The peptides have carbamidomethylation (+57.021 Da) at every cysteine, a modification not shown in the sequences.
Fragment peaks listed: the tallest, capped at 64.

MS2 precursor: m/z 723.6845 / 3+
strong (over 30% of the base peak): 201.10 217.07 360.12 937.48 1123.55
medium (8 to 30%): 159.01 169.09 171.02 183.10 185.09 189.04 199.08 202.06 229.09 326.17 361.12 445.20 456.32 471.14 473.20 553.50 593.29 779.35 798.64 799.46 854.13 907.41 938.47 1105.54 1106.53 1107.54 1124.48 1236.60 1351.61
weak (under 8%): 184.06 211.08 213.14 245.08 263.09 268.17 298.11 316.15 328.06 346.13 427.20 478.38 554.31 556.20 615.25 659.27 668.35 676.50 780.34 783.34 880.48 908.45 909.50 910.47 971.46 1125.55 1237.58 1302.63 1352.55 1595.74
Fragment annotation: imm W 159.01; y3++ 185.09; a2+ 201.10; b2-H2O+ 211.08; b2+ 229.09; y2+ 268.17; b3-H2O+ 298.11; b3+ 316.15; b4-H2O+ 427.20; b4+ 445.20; y4+ 456.32; b5-H2O+ 556.20; y5+ 593.29; y11++ 676.50; y6+ 779.35; y6+ M+1 780.34; y13++ 798.64; y14-H2O++ 854.13; y7+ 880.48; y8+ 937.48; y8+ M+1 938.47; y16++ 971.46; y9-H2O+ 1105.54; y9+ 1123.55; y9+ M+1 1124.48; y10+ 1236.60; y10+ M+1 1237.58; y11+ 1351.61; y11+ M+1 1352.55; y13+ 1595.74
Suggested sequence: DLSEEPFDIWGTWHSTLK(+8), probability 99%
Formula: C94[13C]6H141N21[15N]2O31; Calculated mass: 2168.0306 Da; Protein: Rho GTPase-activating protein 6 (ARHGAP6, O43182); Position in protein: 726-743; Species: Homo sapiens

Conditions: Species: Homo sapiens. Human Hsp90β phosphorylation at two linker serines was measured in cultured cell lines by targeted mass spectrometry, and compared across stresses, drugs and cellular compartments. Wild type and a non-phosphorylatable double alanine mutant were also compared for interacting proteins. The mass spectrometer used for acquisition was Orbitrap Fusion. Fragment masses are of low resolution, good to about 0.5 m/z.